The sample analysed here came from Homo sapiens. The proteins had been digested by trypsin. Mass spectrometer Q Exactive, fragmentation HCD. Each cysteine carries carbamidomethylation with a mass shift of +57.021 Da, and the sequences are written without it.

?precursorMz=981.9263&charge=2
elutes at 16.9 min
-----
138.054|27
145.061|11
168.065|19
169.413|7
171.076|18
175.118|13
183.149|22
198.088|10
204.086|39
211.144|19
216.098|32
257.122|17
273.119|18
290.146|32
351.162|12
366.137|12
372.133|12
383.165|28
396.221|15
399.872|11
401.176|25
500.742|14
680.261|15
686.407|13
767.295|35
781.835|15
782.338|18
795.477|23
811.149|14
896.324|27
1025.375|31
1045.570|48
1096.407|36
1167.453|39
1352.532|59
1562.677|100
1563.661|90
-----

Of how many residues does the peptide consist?
19 amino acid residues.

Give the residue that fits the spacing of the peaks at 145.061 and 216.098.
Taking the difference yields 71.037, in agreement with alanine (A), residue mass 71.037.

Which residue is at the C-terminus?
Arginine, symbol R.

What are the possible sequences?
  SGAGQPLGQAAEESNCCAR [secure]

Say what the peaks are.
{"y14": 1562.677, "y12": 1352.532, "y10": 1167.453, "y9": 1096.407, "y6": 767.295, "b3": 216.098, "y8": 1025.375, "b5-H2O": 383.165, "y7": 896.324, "b5": 401.176, "internal PL-CO": 183.149, "internal PL": 211.144, "b4": 273.119, "y14++ 13C": 782.338, "internal AGQ": 257.122, "y14++": 781.835, "y5": 680.261, "internal GQPL": 396.221, "y1": 175.118, "b2": 145.061, "b3-H2O": 198.088}

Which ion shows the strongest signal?
The signal at m/z 1562.677 is annotated y14: the last 14 residues (PLGQAAEESNCCAR), charge 1+.

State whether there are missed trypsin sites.
Missed cleavages: none.